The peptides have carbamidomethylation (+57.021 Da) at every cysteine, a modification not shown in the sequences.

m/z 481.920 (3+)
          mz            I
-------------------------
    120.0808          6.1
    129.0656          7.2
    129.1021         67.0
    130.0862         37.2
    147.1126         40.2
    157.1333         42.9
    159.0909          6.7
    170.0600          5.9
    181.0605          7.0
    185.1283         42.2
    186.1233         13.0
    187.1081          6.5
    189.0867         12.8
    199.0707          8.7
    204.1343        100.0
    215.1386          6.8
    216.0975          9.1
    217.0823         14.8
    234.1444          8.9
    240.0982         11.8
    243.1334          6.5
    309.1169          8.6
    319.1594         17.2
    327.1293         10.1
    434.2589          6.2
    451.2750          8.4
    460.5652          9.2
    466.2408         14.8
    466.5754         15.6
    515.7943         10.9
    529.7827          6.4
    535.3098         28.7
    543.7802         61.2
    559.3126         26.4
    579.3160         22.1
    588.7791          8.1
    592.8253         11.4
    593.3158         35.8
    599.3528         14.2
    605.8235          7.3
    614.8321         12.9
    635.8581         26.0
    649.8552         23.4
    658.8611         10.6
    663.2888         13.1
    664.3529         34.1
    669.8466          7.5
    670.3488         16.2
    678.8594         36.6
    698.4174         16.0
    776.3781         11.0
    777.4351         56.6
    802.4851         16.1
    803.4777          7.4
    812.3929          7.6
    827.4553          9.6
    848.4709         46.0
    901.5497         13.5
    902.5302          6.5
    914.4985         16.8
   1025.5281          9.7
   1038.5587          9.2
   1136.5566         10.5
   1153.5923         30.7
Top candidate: SQQ(-17.03)SEVTRILDGK
Confidence: 85%
Alternatives: anything else [15%]
Modified residues: ammonia loss on Q3
Matched intensity: 38%
Observed mass: 1442.738 Da
Residues whose order the peaks leave open: T7-L10
Fragment annotation:
- 129.1021: y1-H2O
- 130.0862: y1-NH3
- 147.1126: y1
- 186.1233: y2-H2O
- 187.1081: y2-NH3
- 199.0707: b2-NH3
- 204.1343: y2
- 216.0975: b2
- 309.1169: b3-H2O
- 319.1594: y3
- 327.1293: b3
- 451.2750: y8 2+
- 515.7943: y9 2+
- 559.3126: y10 2+
- 605.8235: y11-H2O 2+
- 614.8321: y11 2+
- 669.8466: y12-H2O 2+
- 670.3488: y12-NH3 2+
- 678.8594: y12 2+
- 802.4851: y7
- 901.5497: y8

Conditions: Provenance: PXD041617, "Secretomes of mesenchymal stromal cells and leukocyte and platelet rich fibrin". The specimen is from Homo sapiens. Protease for the digest: trypsin. Instrument and fragmentation method: LTQ Orbitrap Elite, HCD.